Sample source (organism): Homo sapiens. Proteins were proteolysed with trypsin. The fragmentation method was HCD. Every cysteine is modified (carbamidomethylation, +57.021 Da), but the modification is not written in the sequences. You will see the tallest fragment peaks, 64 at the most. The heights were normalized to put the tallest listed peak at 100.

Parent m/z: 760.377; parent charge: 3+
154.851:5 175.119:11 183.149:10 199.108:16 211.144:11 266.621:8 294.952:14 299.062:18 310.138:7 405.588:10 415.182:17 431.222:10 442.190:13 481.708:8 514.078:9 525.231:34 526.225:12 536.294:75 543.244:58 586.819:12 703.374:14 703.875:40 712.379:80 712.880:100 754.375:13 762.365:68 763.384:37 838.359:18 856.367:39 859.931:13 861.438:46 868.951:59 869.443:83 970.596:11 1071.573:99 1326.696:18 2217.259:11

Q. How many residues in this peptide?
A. 21 residues in total.

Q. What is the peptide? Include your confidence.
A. TPESQPDTPPGTPLVSQDEKR (confidence 0.98)

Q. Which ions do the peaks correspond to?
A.
y13++ isotope: 712.880
y9: 1071.573
y13++: 712.379
y9++: 536.294
y6: 762.365
y16++: 868.951
b5: 543.244
y7: 861.438
y13-NH3++: 703.875
b8: 856.367
b5-H2O: 525.231
b8-H2O: 838.359
y12: 1326.696
b4: 415.182
b2: 199.108
y13-H2O++: 703.374
prec-H2O+++: 754.375
y16-H2O++: 859.931
internal PESQ: 442.190
y10++: 586.819
y1: 175.119
internal PL: 211.144
internal PL-CO: 183.149
y7++: 431.222
b3-H2O: 310.138